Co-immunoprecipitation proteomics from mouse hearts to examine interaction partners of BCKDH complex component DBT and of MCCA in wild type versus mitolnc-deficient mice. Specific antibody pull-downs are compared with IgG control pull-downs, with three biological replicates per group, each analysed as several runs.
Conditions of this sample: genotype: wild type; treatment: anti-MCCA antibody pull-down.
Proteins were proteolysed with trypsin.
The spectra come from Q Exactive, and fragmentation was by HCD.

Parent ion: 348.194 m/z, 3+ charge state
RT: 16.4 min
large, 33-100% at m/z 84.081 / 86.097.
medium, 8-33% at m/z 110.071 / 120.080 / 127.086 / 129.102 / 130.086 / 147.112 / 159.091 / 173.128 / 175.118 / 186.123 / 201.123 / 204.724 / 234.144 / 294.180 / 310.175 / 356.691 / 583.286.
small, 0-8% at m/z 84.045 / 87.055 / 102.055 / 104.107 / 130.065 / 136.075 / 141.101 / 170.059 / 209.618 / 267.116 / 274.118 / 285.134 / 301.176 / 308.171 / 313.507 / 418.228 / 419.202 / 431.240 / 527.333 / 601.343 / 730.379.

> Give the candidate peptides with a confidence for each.
#1 NVVEGIHFK [99%]

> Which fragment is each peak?
y1: 147.112
y2: 294.180
y3: 431.240
y5: 601.343
y5++: 301.176
y6: 730.379
y1-H2O: 129.102
y1-NH3: 130.086
y6-H2O++: 356.691
a1: 87.055
a2: 186.123
HF internal: 285.134
GIH internal: 308.171
immonium E-H2O: 84.045
immonium K-NH3: 84.081
immonium L/I: 86.097
immonium E: 102.055
immonium H: 110.071
immonium F: 120.080

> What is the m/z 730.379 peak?
m/z 730.379 is assigned as y6, that is, the last 6 residues (EGIHFK), charge 1+.

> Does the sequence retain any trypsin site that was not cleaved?
It has none.

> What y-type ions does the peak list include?
y1, y2, y3, y5 and y6.